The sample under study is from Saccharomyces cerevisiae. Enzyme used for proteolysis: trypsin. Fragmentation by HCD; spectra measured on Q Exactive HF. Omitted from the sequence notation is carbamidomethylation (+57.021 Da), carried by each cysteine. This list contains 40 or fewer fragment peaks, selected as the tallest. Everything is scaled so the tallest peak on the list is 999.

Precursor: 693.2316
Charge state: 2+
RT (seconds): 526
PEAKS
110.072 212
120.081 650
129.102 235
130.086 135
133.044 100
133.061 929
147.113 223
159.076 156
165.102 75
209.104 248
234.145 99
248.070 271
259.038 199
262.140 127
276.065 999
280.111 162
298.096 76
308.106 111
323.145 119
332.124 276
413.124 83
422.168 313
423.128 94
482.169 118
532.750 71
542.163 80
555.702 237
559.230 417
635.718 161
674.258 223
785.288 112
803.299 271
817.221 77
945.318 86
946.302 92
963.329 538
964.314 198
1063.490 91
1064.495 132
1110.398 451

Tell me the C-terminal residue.
That is lysine (K).

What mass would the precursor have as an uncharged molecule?
Applying (m/z − 1.00728) × 2 yields 1384.449 Da.

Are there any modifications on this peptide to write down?
No, none.

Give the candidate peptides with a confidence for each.
DCFCEDHCDK
Probability correct: 99%
Alternative assignments: none

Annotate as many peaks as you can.
Imm-H = 110.07; Imm-F = 120.08; y1-H2O = 129.10; y1-NH3 = 130.09; Imm-C(cam) = 133.04; y1 = 147.11; a2 = 248.07; y2 = 262.14; b2 = 276.07; int. CF-CO = 280.11; int. HC = 298.10; int. CF = 308.11; int. DHC = 413.12; y3 = 422.17; y7++ = 482.17; int. CEDH = 542.16; y8++ = 555.70; y4 = 559.23; y9++ = 635.72; y5 = 674.26; y6-H2O = 785.29; y6 = 803.30; y7-H2O = 945.32; y7-NH3 = 946.30; y7 = 963.33; y8 = 1110.40

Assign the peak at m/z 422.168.
m/z: 422.168 | Ion: y3 | Description: the last 3 residues (CDK), charge 1+